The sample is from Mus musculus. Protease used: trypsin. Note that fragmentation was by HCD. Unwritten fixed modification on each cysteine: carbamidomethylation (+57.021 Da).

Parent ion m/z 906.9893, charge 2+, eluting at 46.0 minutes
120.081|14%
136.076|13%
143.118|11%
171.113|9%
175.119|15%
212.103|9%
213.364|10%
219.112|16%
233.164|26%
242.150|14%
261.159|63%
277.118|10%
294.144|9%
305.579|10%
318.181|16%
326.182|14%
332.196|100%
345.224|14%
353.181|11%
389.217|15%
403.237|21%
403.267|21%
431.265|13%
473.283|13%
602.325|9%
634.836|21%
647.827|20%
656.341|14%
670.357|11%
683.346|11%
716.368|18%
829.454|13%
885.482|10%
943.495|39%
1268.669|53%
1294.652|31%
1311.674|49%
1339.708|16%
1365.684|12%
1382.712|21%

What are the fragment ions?
175.119 y1 | 345.224 y3 | 473.283 y4 | 602.325 y5 | 716.368 y6 | 829.454 y7 | 943.495 y8 | 1311.674 y11 | 656.341 y11(2+) | 1382.712 y12 | 261.159 b2 | 332.196 b3 | 431.265 b4 | 1294.652 y11-NH3 | 647.827 y11-NH3(2+) | 1365.684 y12-NH3 | 683.346 y12-NH3(2+) | 233.164 a2 | 403.267 a4 | 143.118 int AV-CO | 171.113 int AV | 212.103 int PN | 219.112 int FA | 242.150 int AVA | 318.181 int FAV | 389.217 int FAVA | 120.081 imm(F)

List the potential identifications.
LFAVAPNR[Deamidated]NLNEQGLR [99%]